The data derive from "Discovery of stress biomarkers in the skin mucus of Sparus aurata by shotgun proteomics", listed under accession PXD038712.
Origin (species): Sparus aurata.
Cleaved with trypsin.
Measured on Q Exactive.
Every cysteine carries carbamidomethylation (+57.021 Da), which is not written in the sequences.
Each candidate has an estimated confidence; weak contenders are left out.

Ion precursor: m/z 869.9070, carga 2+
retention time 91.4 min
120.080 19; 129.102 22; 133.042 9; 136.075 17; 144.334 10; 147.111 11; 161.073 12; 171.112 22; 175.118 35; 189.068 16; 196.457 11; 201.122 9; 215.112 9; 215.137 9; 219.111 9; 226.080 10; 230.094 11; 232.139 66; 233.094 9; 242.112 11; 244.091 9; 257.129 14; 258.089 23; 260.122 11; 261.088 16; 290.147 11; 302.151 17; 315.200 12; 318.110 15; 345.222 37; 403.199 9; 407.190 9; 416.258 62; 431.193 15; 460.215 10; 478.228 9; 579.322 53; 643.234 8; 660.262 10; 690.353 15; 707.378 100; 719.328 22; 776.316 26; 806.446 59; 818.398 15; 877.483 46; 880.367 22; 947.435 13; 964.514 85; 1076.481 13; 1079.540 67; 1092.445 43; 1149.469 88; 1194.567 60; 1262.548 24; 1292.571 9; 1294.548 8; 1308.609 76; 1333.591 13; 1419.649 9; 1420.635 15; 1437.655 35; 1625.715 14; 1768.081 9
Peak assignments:
175.118,y1 +R
232.139,y2 +G
345.222,y3 +I
416.258,y4 +A
579.322,y5 +Y
707.378,y6 +Q
806.446,y7 +V
877.483,y8 +A
964.514,y9 +S
1079.540,y10 +D
1194.567,y11 +D
1308.609,y12 +N
1437.655,y13 +E
719.328,y13^2
1625.715,y15 +GM
171.112,b2 +IG
302.151,b3 +M
431.193,b4 +E
660.262,b6 +ND
215.112,y2-NH3
690.353,y6-NH3
1419.649,y13-H2O
1420.635,y13-NH3
643.234,b6-NH3
403.199,a4
161.073,int GM-CO
189.068,int GM
226.080,int EN-H2O
233.094,int ME-CO
244.091,int EN
261.088,int ME
318.110,int GME
136.075,imm Y
Proposed peptides:
1) IGMENDDSAVQYAIGR | 99%
Modifications: none
Calculated monoisotopic mass: 1737.7992 Da
Precursor error: +0.1 ppm
Bond coverage: 15 of 15
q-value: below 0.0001
Protein: Cleavage stimulation factor subunit 1 (CSTF1, A0A671X343)
Residues: 56-71
Organism: Sparus aurata
Neutral mass: 1737.799 Da
Residues whose order the peaks leave open: none
Probable second peptide in the scan: STAFAIGPDGLCCQSR, 2+, precursor 870.40. Ions: b3 260.122, b4 407.190, b5 478.228, y7 880.367, y9 1092.445, y10 1149.469, y11 1262.548, y12 1333.591